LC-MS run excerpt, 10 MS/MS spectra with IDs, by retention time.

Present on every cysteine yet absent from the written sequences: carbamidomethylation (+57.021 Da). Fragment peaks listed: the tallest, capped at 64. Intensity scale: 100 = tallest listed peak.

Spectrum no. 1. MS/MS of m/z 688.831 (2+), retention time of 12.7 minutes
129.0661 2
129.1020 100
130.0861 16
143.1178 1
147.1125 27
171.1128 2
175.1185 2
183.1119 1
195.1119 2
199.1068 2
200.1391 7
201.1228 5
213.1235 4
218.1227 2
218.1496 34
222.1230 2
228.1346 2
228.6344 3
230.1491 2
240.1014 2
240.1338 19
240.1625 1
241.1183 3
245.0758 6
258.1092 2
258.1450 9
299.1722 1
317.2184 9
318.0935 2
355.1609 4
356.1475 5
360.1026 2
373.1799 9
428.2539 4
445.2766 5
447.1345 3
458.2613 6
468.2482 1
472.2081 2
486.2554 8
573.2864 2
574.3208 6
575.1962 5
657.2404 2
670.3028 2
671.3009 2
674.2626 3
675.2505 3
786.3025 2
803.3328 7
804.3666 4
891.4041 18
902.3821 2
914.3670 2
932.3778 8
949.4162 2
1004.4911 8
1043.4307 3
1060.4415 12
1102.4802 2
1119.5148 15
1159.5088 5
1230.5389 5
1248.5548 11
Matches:
  KEDISDDEQVAK (prob. 99%)
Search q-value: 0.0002; Observed mass: 1375.647 Da
Assigned peaks: y1-H2O = 129.1020, y1-NH3 = 130.0861, internal VA-CO = 143.1178, y1 = 147.1125, internal VA = 171.1128, y2-H2O = 200.1391, y2-NH3 = 201.1228, y2 = 218.1496, internal QV = 228.1346, a2 = 230.1491, b2-H2O = 240.1338, b2-NH3 = 241.1183, internal ED = 245.0758, internal EQ = 258.1092, b2 = 258.1450, internal QVA = 299.1722, y3 = 317.2184, internal SDD = 318.0935, b3-H2O = 355.1609, b3-NH3 = 356.1475, internal DDE = 360.1026, y4-NH3 = 428.2539, y4 = 445.2766, internal SDDE = 447.1345, a4 = 458.2613, b4-H2O = 468.2482, b4 = 486.2554, b5 = 573.2864, y5 = 574.3208, b6-H2O = 670.3028, b7 = 803.3328, y7 = 804.3666, y8 = 891.4041, b8-H2O = 914.3670, b8 = 932.3778, y9 = 1004.4911, b9 = 1060.4415, y10-NH3 = 1102.4802, y10 = 1119.5148, b10 = 1159.5088, b11 = 1230.5389, y11 = 1248.5548

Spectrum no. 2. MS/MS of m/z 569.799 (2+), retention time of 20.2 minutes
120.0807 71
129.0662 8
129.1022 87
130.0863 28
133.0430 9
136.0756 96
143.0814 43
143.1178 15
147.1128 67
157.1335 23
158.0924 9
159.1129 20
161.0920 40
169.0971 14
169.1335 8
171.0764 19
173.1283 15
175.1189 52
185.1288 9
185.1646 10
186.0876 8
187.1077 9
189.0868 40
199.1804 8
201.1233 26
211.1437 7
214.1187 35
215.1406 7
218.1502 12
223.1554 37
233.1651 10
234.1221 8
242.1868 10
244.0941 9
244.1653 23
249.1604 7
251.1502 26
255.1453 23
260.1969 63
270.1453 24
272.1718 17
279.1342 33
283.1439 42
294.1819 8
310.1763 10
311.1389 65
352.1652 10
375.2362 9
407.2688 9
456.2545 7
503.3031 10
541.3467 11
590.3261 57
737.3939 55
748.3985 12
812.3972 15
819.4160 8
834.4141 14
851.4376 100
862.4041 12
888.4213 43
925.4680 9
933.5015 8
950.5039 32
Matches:
  AAALM[Oxidation]QNLYK (prob. 99%)
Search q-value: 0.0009; Observed mass: 1137.583 Da
Assigned peaks: y1-H2O = 129.1022, y1-NH3 = 130.0863, Y immonium = 136.0756, b2 = 143.0814, y1 = 147.1128, b3 = 214.1187, y2 = 310.1763, y6-CH4SO = 748.3985, y6 = 812.3972

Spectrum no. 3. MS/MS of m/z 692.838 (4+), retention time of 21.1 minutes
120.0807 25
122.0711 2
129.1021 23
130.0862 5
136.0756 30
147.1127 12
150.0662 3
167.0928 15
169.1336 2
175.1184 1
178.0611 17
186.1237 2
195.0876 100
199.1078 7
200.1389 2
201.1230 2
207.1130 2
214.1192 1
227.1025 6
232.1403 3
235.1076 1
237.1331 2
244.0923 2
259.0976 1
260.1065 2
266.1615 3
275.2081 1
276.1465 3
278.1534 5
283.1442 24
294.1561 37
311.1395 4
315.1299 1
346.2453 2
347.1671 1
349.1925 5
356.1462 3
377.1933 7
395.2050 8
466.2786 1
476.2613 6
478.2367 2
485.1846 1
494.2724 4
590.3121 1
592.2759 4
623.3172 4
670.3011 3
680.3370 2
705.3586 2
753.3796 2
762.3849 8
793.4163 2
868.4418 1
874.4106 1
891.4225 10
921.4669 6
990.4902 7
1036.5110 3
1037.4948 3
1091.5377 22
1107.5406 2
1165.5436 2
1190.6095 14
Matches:
  FYPEEEGKPVGIEKEDPAYEDAKK (prob. 90%)
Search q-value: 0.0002; Observed mass: 2767.323 Da
Assigned peaks: F immonium = 120.0807, y1-H2O = 129.1021, y1-NH3 = 130.0862, Y immonium = 136.0756, y1 = 147.1127, y2 = 275.2081, a2 = 283.1442, b2 = 311.1395, y3 = 346.2453, internal PEE = 356.1462, y6(2+) = 377.1933, internal PEEE = 485.1846, y5 = 590.3121, internal PEEEGK = 670.3011, y6 = 753.3796, y8 = 921.4669, y20-H2O(2+) = 1107.5406, y10 = 1165.5436

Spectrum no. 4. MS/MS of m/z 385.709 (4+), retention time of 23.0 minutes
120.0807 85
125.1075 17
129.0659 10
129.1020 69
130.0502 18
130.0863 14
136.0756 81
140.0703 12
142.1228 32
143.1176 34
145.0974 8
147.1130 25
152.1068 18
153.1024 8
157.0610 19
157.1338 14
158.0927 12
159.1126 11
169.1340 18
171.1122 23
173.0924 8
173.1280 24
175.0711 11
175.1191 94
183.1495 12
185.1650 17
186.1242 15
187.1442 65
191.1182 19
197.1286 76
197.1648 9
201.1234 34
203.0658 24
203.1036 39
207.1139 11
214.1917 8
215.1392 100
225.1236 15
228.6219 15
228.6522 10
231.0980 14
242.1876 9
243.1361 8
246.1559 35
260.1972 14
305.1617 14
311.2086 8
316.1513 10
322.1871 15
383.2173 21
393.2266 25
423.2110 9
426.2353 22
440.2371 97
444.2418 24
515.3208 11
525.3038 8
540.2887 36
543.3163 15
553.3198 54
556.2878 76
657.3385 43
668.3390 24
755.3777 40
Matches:
  KLDSVELSDLGHAR (prob. 99%)
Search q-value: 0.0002; Observed mass: 1538.807 Da
Assigned peaks: y1-NH3 = 158.0927, y1 = 175.1191, a2 = 214.1917, b2 = 242.1876, y2 = 246.1559, internal LDS = 316.1513, y3 = 383.2173, b7(2+) = 393.2266, y4-NH3 = 423.2110, b4-H2O = 426.2353, y4 = 440.2371, b4 = 444.2418, a5 = 515.3208, b5-H2O = 525.3038, b5 = 543.3163, y5 = 553.3198, y6 = 668.3390, y7 = 755.3777

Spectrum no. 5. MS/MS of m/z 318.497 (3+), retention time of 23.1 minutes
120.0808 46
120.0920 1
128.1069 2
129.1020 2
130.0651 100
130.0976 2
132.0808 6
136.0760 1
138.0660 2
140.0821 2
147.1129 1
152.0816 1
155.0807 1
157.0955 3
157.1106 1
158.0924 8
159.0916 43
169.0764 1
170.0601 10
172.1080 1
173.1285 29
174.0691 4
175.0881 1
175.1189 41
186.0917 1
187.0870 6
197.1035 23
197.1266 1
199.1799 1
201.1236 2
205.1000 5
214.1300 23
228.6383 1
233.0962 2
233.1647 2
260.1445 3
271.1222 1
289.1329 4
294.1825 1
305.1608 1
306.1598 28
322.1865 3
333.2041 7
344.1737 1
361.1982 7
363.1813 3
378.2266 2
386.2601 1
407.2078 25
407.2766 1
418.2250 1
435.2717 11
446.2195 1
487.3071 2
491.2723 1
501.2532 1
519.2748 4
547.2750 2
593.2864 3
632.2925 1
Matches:
  GRFWTMR (prob. 95%)
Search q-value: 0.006; Observed mass: 952.469 Da
Assigned peaks: F immonium = 120.0808, y1-NH3 = 158.0924, W immonium = 159.0916, y1 = 175.1189, b2-NH3 = 197.1035, internal TM-CO = 205.1000, b2 = 214.1300, internal TM = 233.0962, y2-NH3 = 289.1329, y2 = 306.1598, a3 = 333.2041, b3-NH3 = 344.1737, b3 = 361.1982, y3 = 407.2078, b4 = 547.2750, y4 = 593.2864

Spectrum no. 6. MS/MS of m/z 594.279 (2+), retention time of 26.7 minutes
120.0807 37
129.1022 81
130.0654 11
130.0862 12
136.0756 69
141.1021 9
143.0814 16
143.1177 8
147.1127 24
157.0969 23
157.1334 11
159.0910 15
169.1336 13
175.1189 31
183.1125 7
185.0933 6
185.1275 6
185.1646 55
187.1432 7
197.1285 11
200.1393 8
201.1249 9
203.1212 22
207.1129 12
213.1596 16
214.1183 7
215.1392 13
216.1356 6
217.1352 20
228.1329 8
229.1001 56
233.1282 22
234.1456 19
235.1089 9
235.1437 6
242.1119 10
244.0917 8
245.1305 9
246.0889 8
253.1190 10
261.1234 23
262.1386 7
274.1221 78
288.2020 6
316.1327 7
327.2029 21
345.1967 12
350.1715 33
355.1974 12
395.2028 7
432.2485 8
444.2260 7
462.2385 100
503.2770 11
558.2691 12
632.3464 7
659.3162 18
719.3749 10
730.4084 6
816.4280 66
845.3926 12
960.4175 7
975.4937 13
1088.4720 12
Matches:
  VGADWTYYGR (prob. 99%)
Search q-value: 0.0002; Observed mass: 1186.543 Da
Assigned peaks: a2 = 129.1022, Y immonium = 136.0756, b2 = 157.0969, W immonium = 159.0910, y1 = 175.1189, a3 = 200.1393, b3 = 228.1329, internal GAD = 244.0917, y3 = 395.2028, y4 = 558.2691, y5 = 659.3162, y6 = 845.3926, y7 = 960.4175, y9 = 1088.4720
Further peaks fit a co-eluting peptide: AAMVPSGIPMSK (2+, m/z 594.81): b2 = 143.0814, y1 = 147.1127, y2 = 234.1456, b3 = 274.1221, y4 = 462.2385, y6 = 632.3464, y7 = 719.3749, y8 = 816.4280

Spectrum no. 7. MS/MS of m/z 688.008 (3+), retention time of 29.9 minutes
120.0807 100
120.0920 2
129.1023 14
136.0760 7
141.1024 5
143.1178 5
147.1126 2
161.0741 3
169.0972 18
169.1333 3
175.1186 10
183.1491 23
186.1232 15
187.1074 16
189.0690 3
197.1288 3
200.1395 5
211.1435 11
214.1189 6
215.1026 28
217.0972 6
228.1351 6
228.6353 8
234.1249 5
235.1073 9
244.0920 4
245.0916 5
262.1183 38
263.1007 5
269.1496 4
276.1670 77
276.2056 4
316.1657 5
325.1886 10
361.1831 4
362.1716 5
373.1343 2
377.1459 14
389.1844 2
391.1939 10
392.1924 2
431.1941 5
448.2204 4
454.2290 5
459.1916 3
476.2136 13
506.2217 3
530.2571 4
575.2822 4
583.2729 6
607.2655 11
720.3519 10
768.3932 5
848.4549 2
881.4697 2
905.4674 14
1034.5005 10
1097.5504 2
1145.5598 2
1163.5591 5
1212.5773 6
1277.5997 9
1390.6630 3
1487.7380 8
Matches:
  VDFNVPLNEEGKITDDTR (prob. 99%)
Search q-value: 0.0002; Observed mass: 2061.002 Da
Assigned peaks: F immonium = 120.0807, internal VP-CO = 169.1333, y1 = 175.1186, internal PL-CO = 183.1491, internal GK = 186.1232, a2 = 187.1074, internal VP = 197.1288, internal LN-CO = 200.1395, internal PL = 211.1435, internal NV = 214.1189, b2 = 215.1026, internal LN = 228.1351, internal FN-CO = 234.1249, internal DF-CO = 235.1073, internal NE = 244.0920, internal FN = 262.1183, internal DF = 263.1007, y2 = 276.1670, internal PLN = 325.1886, b3 = 362.1716, internal NEE = 373.1343, internal DFN = 377.1459, y3 = 391.1939, a4 = 448.2204, internal PLNE = 454.2290, b4-NH3 = 459.1916, b4 = 476.2136, y4 = 506.2217, b5 = 575.2822, internal PLNEE = 583.2729, y5 = 607.2655, y6 = 720.3519, b7-NH3 = 768.3932, y7 = 848.4549, y8 = 905.4674, y9 = 1034.5005, y10 = 1163.5591, y11 = 1277.5997, y13 = 1487.7380

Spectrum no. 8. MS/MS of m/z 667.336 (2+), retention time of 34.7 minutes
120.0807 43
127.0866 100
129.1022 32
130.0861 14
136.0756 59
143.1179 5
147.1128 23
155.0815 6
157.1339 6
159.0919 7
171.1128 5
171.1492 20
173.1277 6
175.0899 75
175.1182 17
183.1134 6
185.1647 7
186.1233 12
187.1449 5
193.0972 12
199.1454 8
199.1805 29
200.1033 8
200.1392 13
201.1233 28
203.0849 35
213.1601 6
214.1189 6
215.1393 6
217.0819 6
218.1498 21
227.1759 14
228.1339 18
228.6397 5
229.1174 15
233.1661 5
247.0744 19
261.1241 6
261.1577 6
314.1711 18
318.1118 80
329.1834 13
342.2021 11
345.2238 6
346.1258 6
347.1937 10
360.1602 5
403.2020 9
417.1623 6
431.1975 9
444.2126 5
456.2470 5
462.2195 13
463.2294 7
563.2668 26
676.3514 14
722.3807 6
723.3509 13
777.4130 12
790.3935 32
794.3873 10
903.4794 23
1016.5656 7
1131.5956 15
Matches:
  AMDLLNITDEAK (prob. 99%)
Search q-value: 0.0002; Observed mass: 1332.657 Da
Assigned peaks: y1-H2O = 129.1022, y1-NH3 = 130.0861, y1 = 147.1128, a2 = 175.0899, internal IT-CO = 187.1449, internal LL-CO = 199.1805, y2-H2O = 200.1392, y2-NH3 = 201.1233, b2 = 203.0849, internal IT = 215.1393, internal TD = 217.0819, y2 = 218.1498, internal LL = 227.1759, internal LN = 228.1339, internal DL = 229.1174, internal MD = 247.0744, b3 = 318.1118, y3-H2O = 329.1834, internal DLL = 342.2021, internal TDE = 346.1258, y3 = 347.1937, internal MDL = 360.1602, a4 = 403.2020, internal TDEA = 417.1623, b4 = 431.1975, y4-H2O = 444.2126, internal DLLN = 456.2470, y4 = 462.2195, y5 = 563.2668, y6 = 676.3514, y7 = 790.3935, y8 = 903.4794, y9 = 1016.5656, y10 = 1131.5956

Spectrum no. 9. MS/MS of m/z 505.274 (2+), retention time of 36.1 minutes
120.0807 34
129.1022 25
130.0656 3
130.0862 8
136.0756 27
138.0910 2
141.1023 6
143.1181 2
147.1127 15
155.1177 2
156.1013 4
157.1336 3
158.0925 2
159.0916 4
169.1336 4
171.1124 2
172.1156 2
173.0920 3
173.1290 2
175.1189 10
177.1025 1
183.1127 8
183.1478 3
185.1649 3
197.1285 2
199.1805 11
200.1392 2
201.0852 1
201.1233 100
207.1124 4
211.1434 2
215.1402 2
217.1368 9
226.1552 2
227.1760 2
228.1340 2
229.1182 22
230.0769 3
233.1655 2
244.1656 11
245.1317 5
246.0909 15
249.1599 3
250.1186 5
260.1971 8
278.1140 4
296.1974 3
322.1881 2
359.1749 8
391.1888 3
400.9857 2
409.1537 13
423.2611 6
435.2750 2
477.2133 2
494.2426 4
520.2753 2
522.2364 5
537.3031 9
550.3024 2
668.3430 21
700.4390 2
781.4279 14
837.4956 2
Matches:
  DLIMNYLK (prob. 99%)
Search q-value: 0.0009; Observed mass: 1008.533 Da
Assigned peaks: y1-H2O = 129.1022, y1-NH3 = 130.0862, Y immonium = 136.0756, y1 = 147.1127, internal LI-CO = 199.1805, a2 = 201.1233, internal IM-CO = 217.1368, internal LI = 227.1760, b2 = 229.1182, internal IM = 245.1317, internal MN = 246.0909, internal NY-CO = 250.1186, y2 = 260.1971, internal NY = 278.1140, internal IMN = 359.1749, internal MNY = 409.1537, y3 = 423.2611, y4-NH3 = 520.2753, internal IMNY = 522.2364, y4 = 537.3031, y5 = 668.3430, y6 = 781.4279

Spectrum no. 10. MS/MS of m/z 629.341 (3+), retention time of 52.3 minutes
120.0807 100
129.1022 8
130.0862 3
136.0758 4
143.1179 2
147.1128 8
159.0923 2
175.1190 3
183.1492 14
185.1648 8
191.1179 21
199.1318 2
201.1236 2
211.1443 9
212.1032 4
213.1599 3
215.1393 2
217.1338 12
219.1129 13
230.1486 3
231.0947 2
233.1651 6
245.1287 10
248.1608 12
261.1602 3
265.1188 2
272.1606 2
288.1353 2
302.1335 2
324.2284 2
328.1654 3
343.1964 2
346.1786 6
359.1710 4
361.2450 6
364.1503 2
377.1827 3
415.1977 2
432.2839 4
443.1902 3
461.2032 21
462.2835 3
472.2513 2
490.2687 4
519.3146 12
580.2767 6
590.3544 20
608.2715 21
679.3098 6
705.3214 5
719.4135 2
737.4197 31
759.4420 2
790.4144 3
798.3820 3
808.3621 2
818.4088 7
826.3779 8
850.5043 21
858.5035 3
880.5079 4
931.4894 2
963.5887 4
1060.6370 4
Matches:
  FAPFTDFPIIFASALTK (prob. 99%)
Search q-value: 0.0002; Observed mass: 1885.001 Da
Assigned peaks: F immonium = 120.0807, y1-H2O = 129.1022, y1-NH3 = 130.0862, y1 = 147.1128, internal PI-CO = 183.1492, a2 = 191.1179, internal PI = 211.1443, internal LT = 215.1393, internal PF-CO = 217.1338, b2 = 219.1129, y2-H2O = 230.1486, internal IF-CO = 233.1651, internal PF = 245.1287, y2 = 248.1608, internal IF = 261.1602, internal SAL = 272.1606, internal PII = 324.2284, internal PFT-H2O = 328.1654, internal ASAL = 343.1964, internal PFT = 346.1786, y3 = 361.2450, internal FTD = 364.1503, internal FASA = 377.1827, y4 = 432.2839, internal PFTD = 461.2032, y5 = 519.3146, y6 = 590.3544, internal PFTDF = 608.2715, b6 = 679.3098, internal PFTDFP = 705.3214, y7-H2O = 719.4135, y7 = 737.4197, a7 = 798.3820, b7-H2O = 808.3621, b7 = 826.3779, y8 = 850.5043, y9 = 963.5887, y10 = 1060.6370

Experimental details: Protease used: trypsin. Instrument: Q Exactive HF, HCD.